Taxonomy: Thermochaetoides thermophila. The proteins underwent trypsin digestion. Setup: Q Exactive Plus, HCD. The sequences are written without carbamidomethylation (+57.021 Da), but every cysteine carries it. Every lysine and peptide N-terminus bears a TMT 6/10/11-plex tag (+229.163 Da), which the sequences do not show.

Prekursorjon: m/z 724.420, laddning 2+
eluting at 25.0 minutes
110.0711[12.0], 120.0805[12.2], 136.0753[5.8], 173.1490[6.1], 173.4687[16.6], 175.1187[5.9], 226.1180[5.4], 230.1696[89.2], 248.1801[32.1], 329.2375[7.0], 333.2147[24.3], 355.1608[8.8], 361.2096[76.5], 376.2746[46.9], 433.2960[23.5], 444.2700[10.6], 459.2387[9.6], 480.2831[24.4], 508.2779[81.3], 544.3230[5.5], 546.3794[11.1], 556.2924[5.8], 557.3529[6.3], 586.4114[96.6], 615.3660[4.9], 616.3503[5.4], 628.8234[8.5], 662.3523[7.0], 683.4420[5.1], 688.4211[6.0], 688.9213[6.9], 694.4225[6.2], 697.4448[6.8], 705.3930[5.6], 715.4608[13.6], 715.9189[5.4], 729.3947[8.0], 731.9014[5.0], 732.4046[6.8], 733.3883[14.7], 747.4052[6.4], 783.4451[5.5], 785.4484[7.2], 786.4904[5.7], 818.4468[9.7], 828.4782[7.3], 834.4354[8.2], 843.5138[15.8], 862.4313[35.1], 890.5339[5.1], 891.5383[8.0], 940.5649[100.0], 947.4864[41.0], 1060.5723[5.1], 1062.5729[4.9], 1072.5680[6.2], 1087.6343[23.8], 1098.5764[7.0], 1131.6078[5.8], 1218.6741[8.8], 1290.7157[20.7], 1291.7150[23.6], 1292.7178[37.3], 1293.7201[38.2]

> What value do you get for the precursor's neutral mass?
Neutral mass = 2 × (m/z − 1.00728) = 1446.825 Da.

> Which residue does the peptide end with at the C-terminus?
The residue is lysine (K).

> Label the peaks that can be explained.
376.2746 [y1 +K]; 586.4114 [y3 +PL]; 715.4608 [y4 +E]; 786.4904 [y5 +A]; 843.5138 [y6 +G]; 940.5649 [y7 +P]; 1087.6343 [y8 +F]; 544.3230 [y8++]; 361.2096 [b1 +M]; 508.2779 [b2 +F]; 662.3523 [b4 +PG]; 733.3883 [b5 +A]; 862.4313 [b6 +E]; 1072.5680 [b8 +PL]; 697.4448 [y4-H2O]; 333.2147 [a1]; 480.2831 [a2]; 705.3930 [a5]; 834.4354 [a6]; 226.1180 [internal PGA]; 355.1608 [internal PGAE]; 120.0805 [immonium F]; 230.1696 [whole tag]

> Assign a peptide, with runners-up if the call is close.
MFPGAEPLK (confidence 99%)

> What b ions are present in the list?
b1, b2, b4, b5, b6 and b8.